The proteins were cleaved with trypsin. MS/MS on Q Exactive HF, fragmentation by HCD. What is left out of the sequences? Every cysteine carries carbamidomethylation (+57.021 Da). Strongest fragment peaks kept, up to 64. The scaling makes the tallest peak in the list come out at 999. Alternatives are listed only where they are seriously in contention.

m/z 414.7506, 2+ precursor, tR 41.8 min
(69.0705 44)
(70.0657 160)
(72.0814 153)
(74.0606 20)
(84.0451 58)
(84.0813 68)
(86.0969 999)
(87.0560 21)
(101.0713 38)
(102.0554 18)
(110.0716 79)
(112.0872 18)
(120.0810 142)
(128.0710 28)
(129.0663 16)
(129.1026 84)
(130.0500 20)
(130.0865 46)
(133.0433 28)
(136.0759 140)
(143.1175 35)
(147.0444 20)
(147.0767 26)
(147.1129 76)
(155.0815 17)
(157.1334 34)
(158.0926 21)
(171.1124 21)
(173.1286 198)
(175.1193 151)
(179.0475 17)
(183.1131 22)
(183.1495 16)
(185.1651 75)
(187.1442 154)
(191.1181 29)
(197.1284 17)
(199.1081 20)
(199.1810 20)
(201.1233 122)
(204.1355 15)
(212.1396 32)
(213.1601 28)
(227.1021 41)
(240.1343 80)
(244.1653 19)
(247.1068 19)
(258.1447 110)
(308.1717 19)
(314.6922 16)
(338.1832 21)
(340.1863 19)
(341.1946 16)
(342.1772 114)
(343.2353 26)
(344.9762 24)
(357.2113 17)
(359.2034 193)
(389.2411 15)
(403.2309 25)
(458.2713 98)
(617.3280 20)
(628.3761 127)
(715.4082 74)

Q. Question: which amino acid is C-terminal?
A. Arginine [R].

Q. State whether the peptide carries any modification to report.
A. No.

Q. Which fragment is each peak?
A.
70.0657	imm P
72.0814	imm V
86.0969	imm L/I
112.0872	imm R-NH3
143.1175	internal-GL-CO
158.0926	y1-NH3
171.1124	internal-GL
173.1286	a2
175.1193	y1
183.1131	b2-H2O
185.1651	internal-LV-CO
197.1284	internal-VP
201.1233	b2
213.1601	internal-LV
240.1343	b3-H2O
258.1447	b3
314.6922	y6^2+
341.1946	y3-H2O
342.1772	y3-NH3
357.2113	internal-SGLV
359.2034	y3
458.2713	y4
628.3761	y6
715.4082	y7

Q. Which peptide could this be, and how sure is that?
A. ISGLVPSR
Confidence: 99%
Next best: nothing close

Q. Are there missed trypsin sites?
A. Missed sites: 0.